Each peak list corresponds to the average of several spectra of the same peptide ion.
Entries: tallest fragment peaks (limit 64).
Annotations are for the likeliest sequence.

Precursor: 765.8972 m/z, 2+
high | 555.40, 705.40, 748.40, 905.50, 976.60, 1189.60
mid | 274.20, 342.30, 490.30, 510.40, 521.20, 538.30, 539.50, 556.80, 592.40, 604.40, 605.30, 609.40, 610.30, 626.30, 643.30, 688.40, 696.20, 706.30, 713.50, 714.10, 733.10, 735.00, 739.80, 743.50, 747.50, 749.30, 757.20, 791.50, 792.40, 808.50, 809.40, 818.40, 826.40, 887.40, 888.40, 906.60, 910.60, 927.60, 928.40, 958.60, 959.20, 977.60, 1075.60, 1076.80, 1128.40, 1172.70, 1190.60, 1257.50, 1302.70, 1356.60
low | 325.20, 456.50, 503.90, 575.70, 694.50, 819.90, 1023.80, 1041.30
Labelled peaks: [(976.60, "y9"), (905.50, "y8"), (705.40, "y6"), (1189.60, "y11"), (555.40, "b5"), (818.40, "y7"), (604.40, "y5"), (713.50, "b7"), (757.20, "parent-H2O++"), (626.30, "b6"), (977.60, "y9 M+1"), (1075.60, "y10"), (538.30, "b5-NH3 or y10++"), (609.40, "b6-NH3"), (826.40, "b8"), (809.40, "b8-NH3"), (342.30, "b3"), (1190.60, "y11 M+1"), (927.60, "b9"), (906.60, "y8 M+1"), (490.30, "y4"), (1302.70, "y12"), (706.30, "y6 M+1"), (910.60, "b9-NH3"), (688.40, "y6-NH3"), (1257.50, "b12"), (808.50, "b8-H2O"), (958.60, "y9-H2O"), (1356.60, "b13"), (887.40, "y8-H2O"), (610.30, "b6-NH3 M+1"), (605.30, "y5 M+1"), (274.20, "y2"), (928.40, "b9 M+1"), (1172.70, "y11-NH3"), (325.20, "b3-NH3")]
Proposed peptides: {"NNINVASLTNSEVR": "confident"}
Explained intensity: 74%; Cleavages seen: 11 of 13; Residues the ladder does not order: S11-E12

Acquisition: Biological source: Schizosaccharomyces pombe. How were the ions fragmented? By CID. Fragment tolerance: 0.5 m/z.